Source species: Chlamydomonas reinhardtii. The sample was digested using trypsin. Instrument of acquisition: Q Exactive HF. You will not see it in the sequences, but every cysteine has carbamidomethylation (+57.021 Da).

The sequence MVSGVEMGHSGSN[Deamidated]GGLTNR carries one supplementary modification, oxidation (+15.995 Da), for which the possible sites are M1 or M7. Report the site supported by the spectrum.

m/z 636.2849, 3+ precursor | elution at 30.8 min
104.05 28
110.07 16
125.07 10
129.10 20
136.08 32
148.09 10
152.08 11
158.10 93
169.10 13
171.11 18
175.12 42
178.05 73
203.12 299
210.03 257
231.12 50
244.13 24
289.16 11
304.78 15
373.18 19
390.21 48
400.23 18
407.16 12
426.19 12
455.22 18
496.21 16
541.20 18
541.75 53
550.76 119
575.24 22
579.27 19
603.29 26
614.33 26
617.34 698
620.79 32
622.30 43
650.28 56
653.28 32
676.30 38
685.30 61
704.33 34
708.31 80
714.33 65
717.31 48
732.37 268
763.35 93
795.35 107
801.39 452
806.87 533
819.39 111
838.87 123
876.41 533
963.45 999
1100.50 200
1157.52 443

The observation of b2 at 231.12, y16 2+ at 795.35 and y17 2+ at 838.87 is consistent with M7 and inconsistent with M1. The modification is placed on M7, which gives MVSGVEM[Oxidation]GHSGSN[Deamidated]GGLTNR.

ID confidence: secure
Peak assignments: 175.12 [y1], 289.16 [y2], 390.21 [y3], 617.34 [y6], 732.37 [y7], 819.39 [y8], 876.41 [y9], 963.45 [y10], 1100.50 [y11], 550.76 [y11 2+], 1157.52 [y12], 579.27 [y12 2+], 717.31 [y14 2+], 795.35 [y16 2+], 838.87 [y17 2+], 231.12 [b2], 603.29 [b6], 801.39 [y8-H2O], 541.75 [y11-H2O 2+], 708.31 [y14-H2O 2+], 763.35 [y16-CH4SO 2+], 806.87 [y17-CH4SO 2+], 203.12 [a2], 171.11 [internal-GL], 244.13 [internal-VSG], 373.18 [internal-SGVE], 104.05 [immonium M], 110.07 [immonium H]